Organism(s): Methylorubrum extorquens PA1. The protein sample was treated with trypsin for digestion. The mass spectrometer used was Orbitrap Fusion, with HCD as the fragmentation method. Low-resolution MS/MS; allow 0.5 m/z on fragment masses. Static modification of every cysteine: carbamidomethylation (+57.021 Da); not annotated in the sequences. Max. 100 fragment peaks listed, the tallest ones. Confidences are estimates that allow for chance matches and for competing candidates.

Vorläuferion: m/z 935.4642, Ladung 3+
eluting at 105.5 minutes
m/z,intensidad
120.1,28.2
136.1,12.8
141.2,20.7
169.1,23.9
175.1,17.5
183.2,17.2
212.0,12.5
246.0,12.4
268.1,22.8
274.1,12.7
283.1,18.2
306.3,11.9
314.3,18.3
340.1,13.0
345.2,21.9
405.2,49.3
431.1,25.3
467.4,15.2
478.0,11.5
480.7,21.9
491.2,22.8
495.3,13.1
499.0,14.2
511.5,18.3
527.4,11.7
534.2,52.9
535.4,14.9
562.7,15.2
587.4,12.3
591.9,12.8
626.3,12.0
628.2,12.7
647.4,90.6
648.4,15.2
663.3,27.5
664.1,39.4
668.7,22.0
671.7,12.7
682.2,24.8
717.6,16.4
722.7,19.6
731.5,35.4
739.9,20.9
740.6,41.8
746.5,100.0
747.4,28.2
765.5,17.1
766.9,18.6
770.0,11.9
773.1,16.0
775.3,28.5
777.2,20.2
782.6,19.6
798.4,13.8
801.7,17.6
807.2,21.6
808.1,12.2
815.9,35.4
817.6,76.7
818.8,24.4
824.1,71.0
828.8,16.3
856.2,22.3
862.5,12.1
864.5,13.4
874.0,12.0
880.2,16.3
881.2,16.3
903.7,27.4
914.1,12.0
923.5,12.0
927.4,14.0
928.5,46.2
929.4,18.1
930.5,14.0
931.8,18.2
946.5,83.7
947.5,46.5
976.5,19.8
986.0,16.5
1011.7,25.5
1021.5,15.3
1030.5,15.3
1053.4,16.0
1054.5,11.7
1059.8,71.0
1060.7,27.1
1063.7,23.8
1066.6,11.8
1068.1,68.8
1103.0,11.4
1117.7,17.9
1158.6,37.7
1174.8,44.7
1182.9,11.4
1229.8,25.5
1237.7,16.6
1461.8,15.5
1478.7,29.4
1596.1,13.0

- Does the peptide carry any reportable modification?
  No.

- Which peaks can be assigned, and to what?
  746.5 y6, 647.4 y5, 946.5 y8, 817.6 y7, 824.1 b14++, 1059.8 y9, 534.2 y4, 405.2 y3, 947.5 y8 iso1, 928.5 y8-H2O, 664.1 y12++, 1158.6 y10, 1478.7 b12, 120.1 immonium F, 747.4 y6 iso1, 663.3 b5, 1060.7 y9 iso1, 1229.8 y11, 818.8 y7 iso1, 739.9 b12++, 283.1 a2, 929.4 y8-H2O iso1, 175.1 y1, 648.4 y5 iso1, 535.4 y4 iso1, 864.5 b15-H2O++, 136.1 immonium Y, 306.3 y2

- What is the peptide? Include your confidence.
  FYSHQPDLNFDNPAVLEAVIEVMR, confident